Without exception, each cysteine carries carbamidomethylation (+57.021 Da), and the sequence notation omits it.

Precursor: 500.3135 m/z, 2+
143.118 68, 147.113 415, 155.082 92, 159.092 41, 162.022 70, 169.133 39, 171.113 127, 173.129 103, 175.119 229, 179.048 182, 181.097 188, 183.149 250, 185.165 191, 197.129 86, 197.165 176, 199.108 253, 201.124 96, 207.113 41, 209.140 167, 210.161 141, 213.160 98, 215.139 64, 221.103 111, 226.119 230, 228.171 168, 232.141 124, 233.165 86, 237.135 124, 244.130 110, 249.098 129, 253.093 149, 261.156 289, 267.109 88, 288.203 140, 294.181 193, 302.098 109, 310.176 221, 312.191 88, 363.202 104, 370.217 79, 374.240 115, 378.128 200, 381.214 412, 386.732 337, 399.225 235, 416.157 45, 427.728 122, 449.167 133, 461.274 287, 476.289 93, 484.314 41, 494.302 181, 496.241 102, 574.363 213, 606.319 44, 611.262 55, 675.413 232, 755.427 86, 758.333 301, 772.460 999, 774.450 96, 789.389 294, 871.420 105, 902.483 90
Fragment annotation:
147.11 y1
261.16 y2
374.24 y3
461.27 y4
574.36 y5
675.41 y6
772.46 y7
386.73 y7++
228.17 b2
244.13 y2-NH3
755.43 y7-NH3
210.16 b2-H2O
294.18 int PTI-H2O
312.19 int PTI
399.23 int PTIS
Rank 1: KVPTISINK, probability 99%
PTMs: none; Monoisotopic mass: 998.6124 Da; Intensity explained: 37%; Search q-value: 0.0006; Order not fixed by the main ion series: K1-V2

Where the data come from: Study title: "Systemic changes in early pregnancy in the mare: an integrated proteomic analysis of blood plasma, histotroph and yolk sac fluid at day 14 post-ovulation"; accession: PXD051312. The sample was taken from Equus caballus. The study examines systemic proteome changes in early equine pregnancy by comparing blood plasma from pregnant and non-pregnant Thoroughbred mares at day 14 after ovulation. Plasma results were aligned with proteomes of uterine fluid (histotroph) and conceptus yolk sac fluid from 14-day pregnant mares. Proteolysis was carried out with trypsin. Ion dissociation was performed by HCD.